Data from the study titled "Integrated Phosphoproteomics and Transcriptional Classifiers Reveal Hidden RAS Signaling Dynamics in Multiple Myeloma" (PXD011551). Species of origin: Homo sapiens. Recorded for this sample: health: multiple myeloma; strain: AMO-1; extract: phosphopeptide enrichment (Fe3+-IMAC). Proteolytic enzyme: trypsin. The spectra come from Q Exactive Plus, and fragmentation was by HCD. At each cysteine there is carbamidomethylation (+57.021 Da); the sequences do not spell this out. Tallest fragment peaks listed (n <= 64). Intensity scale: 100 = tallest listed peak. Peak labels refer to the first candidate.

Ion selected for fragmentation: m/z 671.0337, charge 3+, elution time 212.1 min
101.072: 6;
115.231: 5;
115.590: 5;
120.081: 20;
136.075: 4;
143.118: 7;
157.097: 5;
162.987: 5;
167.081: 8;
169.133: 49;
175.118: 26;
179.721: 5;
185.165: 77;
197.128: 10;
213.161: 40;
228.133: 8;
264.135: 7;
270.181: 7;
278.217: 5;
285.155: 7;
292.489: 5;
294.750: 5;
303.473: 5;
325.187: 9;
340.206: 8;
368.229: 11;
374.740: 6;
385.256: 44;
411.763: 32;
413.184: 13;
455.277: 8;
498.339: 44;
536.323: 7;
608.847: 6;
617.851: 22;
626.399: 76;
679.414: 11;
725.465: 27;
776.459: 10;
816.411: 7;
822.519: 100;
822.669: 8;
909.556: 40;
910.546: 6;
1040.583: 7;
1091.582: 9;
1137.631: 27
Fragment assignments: [(175.118, "y1"), (385.256, "y3"), (498.339, "y4"), (626.399, "y5"), (725.465, "y6"), (822.519, "y7"), (411.763, "y7++"), (909.556, "y8"), (455.277, "y8++"), (1040.583, "y9"), (1137.631, "y10"), (617.851, "y11++"), (213.161, "b2"), (270.181, "b3"), (368.229, "y3-NH3"), (608.847, "y11-H2O++"), (679.414, "b7-H3PO4"), (776.459, "b8-H3PO4"), (1091.582, "b11-H3PO4"), (185.165, "a2"), (157.097, "internal VG"), (169.133, "internal PV-CO"), (197.128, "internal PV"), (228.133, "internal LN"), (285.155, "internal GLN"), (325.187, "internal PVQ"), (413.184, "internal PPMS"), (101.072, "Imm-Q")]
Proposed peptide: LVGLNLS[Phospho]PPMSPVQLPLR
Assignment confidence: 99%
Modifications: phosphorylation on S7
Formula: C88H152N23O26PS
Calculated mass: 2010.0737 Da
Precursor error: +2.8 ppm
Explained intensity: 85%
From protein: Spindle and centriole-associated protein 1 (SPICE1, Q8N0Z3)
Protein's organism: Homo sapiens
Residues whose order the peaks leave open: L1-V2, L4-S7, P16-L17